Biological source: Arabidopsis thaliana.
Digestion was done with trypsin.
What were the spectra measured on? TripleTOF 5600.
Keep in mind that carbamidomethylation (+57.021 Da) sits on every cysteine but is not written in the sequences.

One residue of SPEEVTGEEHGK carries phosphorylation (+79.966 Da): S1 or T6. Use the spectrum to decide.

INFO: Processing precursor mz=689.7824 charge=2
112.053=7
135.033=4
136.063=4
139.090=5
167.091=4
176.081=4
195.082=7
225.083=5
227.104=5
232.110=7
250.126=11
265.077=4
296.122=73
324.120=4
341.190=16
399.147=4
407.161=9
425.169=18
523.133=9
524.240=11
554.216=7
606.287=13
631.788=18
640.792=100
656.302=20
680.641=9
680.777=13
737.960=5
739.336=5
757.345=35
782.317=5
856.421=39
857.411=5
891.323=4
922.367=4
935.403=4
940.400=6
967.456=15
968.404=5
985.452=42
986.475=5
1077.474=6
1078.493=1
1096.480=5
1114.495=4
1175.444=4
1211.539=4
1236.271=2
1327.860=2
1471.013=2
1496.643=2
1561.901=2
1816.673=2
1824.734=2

What is seen for y7 at 757.345, y8 at 856.421 and y9 at 985.452 fits S1 and does not fit T6. S1 is the modified position, so the peptide reads S[+79.9663]PEEVTGEEHGK.

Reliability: near certain, 99%
Ion assignments: 296.122 b3-H3PO4; 341.190 y3; 425.169 b4-H3PO4; 523.133 b4; 524.240 b5-H3PO4; 606.287 y11 2+; 640.792 parent-H3PO4 2+; 656.302 y6; 680.777 parent-H2O 2+; 739.336 y7-H2O; 757.345 y7; 856.421 y8; 891.323 b8-H2O; 940.400 b9-H3PO4; 967.456 y9-H2O; 985.452 y9; 1096.480 y10-H2O; 1114.495 y10; 1175.444 b10; 1211.539 y11